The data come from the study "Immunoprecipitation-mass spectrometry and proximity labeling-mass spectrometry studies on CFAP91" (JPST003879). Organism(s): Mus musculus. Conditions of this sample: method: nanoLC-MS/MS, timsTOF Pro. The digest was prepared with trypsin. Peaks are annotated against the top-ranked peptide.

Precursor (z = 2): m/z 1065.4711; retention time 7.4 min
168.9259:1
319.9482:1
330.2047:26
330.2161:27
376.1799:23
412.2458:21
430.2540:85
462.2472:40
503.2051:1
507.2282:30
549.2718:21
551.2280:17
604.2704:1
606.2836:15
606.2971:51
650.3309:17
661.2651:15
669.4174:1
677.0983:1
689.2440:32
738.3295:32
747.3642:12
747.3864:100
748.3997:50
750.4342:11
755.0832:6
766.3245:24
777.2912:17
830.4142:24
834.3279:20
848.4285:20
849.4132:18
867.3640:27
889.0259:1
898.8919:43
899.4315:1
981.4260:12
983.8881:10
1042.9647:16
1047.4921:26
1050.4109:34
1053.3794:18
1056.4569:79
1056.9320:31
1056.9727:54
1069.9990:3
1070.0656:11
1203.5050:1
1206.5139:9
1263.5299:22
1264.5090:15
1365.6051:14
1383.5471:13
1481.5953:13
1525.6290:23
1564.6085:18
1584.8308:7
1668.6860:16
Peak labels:
747.39,y7
1056.46,precursor-H2O 2+
1056.97,precursor-NH3 2+
898.89,y17 2+
738.33,a6
867.36,b7
830.41,y8-H2O
766.32,b6
549.27,b4
848.43,y8
650.33,y6
1668.69,y16
606.28,b5
1264.51,b11-H2O
1383.55,b12
Suggested sequence: [Carbamidomethyl]-LYQSGC[Carbamidomethyl]TGPTC[Carbamidomethyl]TPGYTPGR (about even)
Precursor neutral mass: 2128.928 Da